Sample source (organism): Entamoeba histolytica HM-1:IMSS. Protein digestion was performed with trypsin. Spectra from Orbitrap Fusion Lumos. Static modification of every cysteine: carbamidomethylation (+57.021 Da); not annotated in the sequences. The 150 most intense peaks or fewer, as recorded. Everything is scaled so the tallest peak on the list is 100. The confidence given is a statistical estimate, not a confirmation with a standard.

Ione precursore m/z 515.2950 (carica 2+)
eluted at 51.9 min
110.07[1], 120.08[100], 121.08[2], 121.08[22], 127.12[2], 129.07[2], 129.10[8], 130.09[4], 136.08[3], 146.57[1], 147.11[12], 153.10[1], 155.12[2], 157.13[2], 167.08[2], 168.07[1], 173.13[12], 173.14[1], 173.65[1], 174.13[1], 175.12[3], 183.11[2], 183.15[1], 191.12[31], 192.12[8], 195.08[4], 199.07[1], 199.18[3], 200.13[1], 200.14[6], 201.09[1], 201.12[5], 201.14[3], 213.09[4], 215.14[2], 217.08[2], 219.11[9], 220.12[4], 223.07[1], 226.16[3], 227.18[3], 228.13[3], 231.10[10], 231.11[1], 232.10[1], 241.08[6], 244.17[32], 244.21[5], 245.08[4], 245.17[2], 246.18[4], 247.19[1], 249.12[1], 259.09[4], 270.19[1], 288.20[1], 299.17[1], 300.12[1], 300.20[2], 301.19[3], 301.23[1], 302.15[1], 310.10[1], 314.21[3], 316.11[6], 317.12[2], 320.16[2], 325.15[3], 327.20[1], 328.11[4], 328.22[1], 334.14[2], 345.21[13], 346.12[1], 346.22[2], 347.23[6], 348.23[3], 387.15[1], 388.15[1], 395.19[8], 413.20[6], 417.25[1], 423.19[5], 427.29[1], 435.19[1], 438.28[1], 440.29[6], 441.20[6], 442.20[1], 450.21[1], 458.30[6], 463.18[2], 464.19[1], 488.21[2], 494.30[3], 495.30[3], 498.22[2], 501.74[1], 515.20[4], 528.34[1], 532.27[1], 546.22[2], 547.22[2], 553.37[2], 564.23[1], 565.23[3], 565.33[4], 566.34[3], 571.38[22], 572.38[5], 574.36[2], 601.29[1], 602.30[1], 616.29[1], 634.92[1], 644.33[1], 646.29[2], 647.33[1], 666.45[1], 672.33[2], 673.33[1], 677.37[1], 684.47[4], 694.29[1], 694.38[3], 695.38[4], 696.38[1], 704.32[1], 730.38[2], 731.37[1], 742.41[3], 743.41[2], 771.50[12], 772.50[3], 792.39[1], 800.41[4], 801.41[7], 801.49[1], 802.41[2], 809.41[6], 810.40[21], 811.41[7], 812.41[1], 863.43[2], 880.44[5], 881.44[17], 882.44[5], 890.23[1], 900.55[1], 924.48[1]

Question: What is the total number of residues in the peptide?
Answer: Peptide length = 9 residues.

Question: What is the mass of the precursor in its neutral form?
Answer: Mass (neutral) 1028.575 Da, computed as (m/z − 1.00728) × 2.

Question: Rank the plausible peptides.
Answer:
1) EESILLTPK | 99%

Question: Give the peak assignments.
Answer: 129.10 [y1-H2O] | 130.09 [y1-NH3] | 147.11 [y1] | 226.16 [y2-H2O] | 231.10 [a2] | 232.10 [a2 isotope] | 241.08 [b2-H2O] | 244.17 [y2] | 245.17 [y2 isotope] | 259.09 [b2] | 314.21 [internal-SIL] | 327.20 [y3-H2O] | 328.11 [b3-H2O] | 328.22 [internal-LLT] | 345.21 [y3] | 346.12 [b3] | 346.22 [y3 isotope] | 427.29 [internal-SILL] | 440.29 [y4-H2O] | 441.20 [b4-H2O] | 442.20 [b4-H2O isotope] | 458.30 [y4] | 553.37 [y5-H2O] | 571.38 [y5] | 572.38 [y5 isotope] | 666.45 [y6-H2O] | 684.47 [y6] | 771.50 [y7] | 772.50 [y7 isotope] | 900.55 [y8]

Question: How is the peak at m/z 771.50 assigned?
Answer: m/z 771.50 is assigned as y7, that is, the last 7 residues (SILLTPK), charge 1+.